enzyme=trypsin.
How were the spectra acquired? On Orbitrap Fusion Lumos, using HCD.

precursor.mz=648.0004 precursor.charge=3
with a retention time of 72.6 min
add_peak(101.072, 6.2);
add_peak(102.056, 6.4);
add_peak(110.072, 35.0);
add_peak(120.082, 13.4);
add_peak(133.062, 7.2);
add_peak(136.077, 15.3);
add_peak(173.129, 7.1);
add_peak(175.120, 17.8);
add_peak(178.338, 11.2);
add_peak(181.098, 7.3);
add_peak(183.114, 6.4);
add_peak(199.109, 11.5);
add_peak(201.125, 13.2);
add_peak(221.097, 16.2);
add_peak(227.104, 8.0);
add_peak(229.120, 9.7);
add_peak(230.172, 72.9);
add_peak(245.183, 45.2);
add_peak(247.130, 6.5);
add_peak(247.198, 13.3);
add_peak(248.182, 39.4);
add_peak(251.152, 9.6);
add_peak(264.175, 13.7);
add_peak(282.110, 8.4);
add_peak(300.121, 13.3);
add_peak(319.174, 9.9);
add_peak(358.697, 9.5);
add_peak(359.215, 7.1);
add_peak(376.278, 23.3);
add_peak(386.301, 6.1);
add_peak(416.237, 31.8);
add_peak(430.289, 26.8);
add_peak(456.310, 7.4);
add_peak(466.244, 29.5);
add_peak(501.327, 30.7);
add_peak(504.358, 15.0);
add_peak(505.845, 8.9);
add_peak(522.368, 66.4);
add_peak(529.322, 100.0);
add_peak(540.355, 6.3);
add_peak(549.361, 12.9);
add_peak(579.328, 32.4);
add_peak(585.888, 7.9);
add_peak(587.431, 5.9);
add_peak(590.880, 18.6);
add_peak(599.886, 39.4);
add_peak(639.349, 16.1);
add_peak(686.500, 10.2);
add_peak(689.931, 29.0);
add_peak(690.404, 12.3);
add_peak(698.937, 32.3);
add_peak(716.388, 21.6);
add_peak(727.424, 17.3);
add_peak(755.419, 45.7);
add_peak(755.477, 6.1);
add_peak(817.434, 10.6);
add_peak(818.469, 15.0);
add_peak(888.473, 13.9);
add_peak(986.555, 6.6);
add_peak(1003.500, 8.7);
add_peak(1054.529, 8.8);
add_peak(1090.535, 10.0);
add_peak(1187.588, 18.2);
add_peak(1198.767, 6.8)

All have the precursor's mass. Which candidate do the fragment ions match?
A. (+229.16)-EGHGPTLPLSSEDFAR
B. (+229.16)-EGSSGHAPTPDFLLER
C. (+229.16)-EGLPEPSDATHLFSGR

C; (+229.16)-EGLPEPSDATHLFSGR. The b and y ion matches total 3 for A, 3 for B and 16 for C.

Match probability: 99%
Labelled peaks:
| m/z | ion |
|---|---|
| 102.056 | Imm-E |
| 110.072 | Imm-H |
| 120.082 | Imm-F |
| 175.120 | y1 |
| 230.172 | whole tag |
| 282.110 | internal PSD-H2O |
| 300.121 | internal PSD |
| 319.174 | y3 |
| 358.697 | y6²⁺ |
| 359.215 | b1 |
| 416.237 | b2 |
| 466.244 | y4 |
| 501.327 | a3 |
| 529.322 | b3 |
| 579.328 | y5 |
| 716.388 | y6 |
| 727.424 | a5 |
| 755.419 | b5 |
| 817.434 | y7 |
| 888.473 | y8 |
| 1003.500 | y9 |
| 1054.529 | b8 |
| 1090.535 | y10 |
| 1187.588 | y11 |